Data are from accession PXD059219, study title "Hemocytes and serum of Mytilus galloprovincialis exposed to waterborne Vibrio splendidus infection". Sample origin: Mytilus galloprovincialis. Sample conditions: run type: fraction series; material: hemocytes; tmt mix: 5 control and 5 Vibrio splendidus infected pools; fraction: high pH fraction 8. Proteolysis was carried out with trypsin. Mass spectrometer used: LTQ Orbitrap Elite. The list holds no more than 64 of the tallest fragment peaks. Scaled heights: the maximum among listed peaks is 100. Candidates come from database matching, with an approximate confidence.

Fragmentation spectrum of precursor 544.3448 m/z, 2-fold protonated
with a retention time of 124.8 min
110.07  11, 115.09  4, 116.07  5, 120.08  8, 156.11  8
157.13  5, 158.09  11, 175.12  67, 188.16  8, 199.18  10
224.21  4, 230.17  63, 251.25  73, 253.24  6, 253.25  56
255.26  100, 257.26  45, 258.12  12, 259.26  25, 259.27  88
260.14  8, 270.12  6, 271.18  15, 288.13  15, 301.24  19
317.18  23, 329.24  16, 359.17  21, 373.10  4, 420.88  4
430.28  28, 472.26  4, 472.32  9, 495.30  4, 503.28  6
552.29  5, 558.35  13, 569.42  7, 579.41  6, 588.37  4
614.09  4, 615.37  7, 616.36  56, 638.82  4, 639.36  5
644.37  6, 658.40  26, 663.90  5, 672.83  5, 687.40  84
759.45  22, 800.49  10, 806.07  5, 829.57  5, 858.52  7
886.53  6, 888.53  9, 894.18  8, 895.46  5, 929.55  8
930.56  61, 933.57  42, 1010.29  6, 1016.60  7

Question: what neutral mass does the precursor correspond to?
The expression (m/z − 1.00728) × 2 evaluates to 1086.675 Da.

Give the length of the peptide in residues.
7 residues in total.

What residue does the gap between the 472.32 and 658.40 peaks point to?
The observed gap, 186.08, agrees with the residue mass of tryptophan (W), 186.08.

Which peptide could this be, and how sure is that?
{"[TMT6plex]-VTWAIIR": 0.99}

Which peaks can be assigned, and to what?
175.12 = y1 | 472.32 = y4 | 658.40 = y5 | 759.45 = y6 | 329.24 = b1 | 430.28 = b2 | 616.36 = b3 | 687.40 = b4 | 800.49 = b5 | 158.09 = y1-NH3 | 271.18 = y2-NH3 | 301.24 = a1 | 588.37 = a3 | 359.17 = int(TWA) | 472.26 = int(TWAI) | 230.17 = whole tag

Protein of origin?
H(+)-transporting two-sector ATPase (MGAL_10B024598, A0A8B6EUI4), residues 571 to 577 (other genes whose proteins hold it: 1).